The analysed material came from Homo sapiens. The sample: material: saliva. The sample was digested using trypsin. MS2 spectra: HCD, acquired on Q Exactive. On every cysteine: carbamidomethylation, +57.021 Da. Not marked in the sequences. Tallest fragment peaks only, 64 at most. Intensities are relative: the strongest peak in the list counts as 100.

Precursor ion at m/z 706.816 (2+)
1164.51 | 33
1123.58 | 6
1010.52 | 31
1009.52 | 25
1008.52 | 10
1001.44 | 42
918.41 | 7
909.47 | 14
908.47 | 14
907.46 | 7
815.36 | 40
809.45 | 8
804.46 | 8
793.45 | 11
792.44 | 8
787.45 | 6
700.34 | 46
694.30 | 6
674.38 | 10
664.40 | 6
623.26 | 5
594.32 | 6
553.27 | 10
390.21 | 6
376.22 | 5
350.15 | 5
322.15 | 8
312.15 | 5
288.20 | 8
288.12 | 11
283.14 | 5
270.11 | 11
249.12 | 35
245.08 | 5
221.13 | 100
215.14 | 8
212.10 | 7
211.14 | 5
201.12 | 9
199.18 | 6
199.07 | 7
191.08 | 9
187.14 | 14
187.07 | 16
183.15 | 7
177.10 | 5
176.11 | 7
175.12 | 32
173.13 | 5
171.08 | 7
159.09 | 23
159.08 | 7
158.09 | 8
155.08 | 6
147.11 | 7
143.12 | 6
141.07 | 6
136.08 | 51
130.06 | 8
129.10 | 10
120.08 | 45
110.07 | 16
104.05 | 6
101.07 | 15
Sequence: TFYWDFYTNR [0.99]
PTMs: none
Taxon: Homo sapiens
Fragment matches: a2 221.13, Y immonium 136.08, y5 700.34, F immonium 120.08, y7 1001.44, y6 815.36, b2 249.12, y8 1164.51, y1 175.12, W immonium 159.09, y4 553.27, internal YW-CO 322.15, y1-NH3 158.09, y3 390.21, internal YW 350.15